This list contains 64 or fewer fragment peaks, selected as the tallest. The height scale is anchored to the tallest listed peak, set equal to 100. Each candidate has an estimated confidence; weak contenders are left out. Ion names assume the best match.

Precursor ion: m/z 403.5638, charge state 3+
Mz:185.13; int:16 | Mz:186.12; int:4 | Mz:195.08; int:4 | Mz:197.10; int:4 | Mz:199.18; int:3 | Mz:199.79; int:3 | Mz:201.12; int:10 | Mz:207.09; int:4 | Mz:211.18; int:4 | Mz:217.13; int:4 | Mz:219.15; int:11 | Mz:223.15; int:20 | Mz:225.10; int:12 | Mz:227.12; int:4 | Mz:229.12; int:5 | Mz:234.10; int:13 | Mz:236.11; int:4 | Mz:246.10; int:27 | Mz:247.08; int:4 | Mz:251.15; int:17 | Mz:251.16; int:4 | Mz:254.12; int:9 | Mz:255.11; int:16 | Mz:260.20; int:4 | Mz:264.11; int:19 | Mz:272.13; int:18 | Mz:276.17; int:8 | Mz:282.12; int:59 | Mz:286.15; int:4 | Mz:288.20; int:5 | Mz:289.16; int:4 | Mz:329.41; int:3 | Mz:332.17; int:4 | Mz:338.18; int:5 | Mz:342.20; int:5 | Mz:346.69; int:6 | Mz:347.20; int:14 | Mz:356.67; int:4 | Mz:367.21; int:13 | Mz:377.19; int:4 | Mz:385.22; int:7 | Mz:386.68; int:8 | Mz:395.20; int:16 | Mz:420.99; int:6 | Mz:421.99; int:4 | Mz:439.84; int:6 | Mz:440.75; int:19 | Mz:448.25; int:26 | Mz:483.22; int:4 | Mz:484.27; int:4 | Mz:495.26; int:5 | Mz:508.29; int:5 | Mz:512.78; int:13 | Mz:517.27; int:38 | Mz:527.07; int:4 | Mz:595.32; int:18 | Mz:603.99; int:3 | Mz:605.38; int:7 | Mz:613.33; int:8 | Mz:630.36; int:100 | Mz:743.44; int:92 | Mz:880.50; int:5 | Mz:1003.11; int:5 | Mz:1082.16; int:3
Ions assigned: 289.16 y(2) +NR, 517.27 y(4) +DL, 630.36 y(5) +I, 743.44 y(6) +L, 880.50 y(7) +H, 440.75 y(7)++, 484.27 y(8)++ +S, 512.78 y(9)++ +G, 185.13 b(2) +AL, 272.13 y(2)-NH3, 385.22 y(3)-NH3, 613.33 y(5)-NH3, 197.10 SH-CO internal, 201.12 ID-CO internal, 207.09 SH-H2O internal, 223.15 HL-CO internal, 225.10 SH internal, 229.12 ID internal, 251.15 HL internal, 264.11 GSH-H2O internal, 282.12 GSH internal, 338.18 SHL internal, 342.20 LID internal, 395.20 LGSH internal
Call: ALGSHLIDLNR (firm)
Monoisotopic mass: 1207.6673 Da
Mass error: +1.9 ppm
Share of listed intensity explained: 63%

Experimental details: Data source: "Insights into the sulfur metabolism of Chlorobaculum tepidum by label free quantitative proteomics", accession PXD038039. Material from Chlorobaculum tepidum TLS was analysed. Conditions of this sample: material: whole cell lysate; time: 40 hours post incubation. The peptides result from digestion with trypsin. How were the ions fragmented? By HCD.